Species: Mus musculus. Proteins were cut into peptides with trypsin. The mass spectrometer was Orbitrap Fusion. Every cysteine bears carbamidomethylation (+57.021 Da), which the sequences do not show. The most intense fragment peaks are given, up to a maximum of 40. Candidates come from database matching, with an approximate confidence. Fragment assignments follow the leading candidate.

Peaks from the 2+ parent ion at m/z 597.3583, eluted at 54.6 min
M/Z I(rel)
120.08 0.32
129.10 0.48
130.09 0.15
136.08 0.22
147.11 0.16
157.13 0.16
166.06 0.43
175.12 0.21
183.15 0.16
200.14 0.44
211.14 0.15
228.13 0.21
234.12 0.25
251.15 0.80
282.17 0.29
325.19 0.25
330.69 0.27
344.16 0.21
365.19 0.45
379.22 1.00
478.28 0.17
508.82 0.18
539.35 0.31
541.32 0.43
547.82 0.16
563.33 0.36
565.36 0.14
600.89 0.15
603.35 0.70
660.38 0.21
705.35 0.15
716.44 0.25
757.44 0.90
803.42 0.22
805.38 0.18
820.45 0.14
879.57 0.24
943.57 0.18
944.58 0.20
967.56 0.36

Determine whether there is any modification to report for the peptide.
Yep: oxidation on M8.

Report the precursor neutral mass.
First m/z − 1.00728, then × 2: 1192.702 Da.

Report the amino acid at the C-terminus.
K (lysine).

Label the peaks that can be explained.
m/z 251.15: b2
m/z 603.35: y5
m/z 129.10: y1-H2O
m/z 365.19: b3
m/z 539.35: y5-CH4SO
m/z 716.44: y6
m/z 879.57: y8-CH4SO
m/z 344.16: internal PVM(+15.99)
m/z 944.58: y8 iso1
m/z 943.57: y8
m/z 478.28: b4
m/z 147.11: y1
m/z 130.09: y1-NH3
m/z 565.36: parent-CH4SO 2+

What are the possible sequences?
* IHNLIPVM(+15.99)LK (confidence 0.99)
Probable second peptide in the scan: NLPLPPPPPPR [z=2] - y1 175.12, b2 228.13, b3 325.19, y5 563.33, y6 660.38, y7 757.44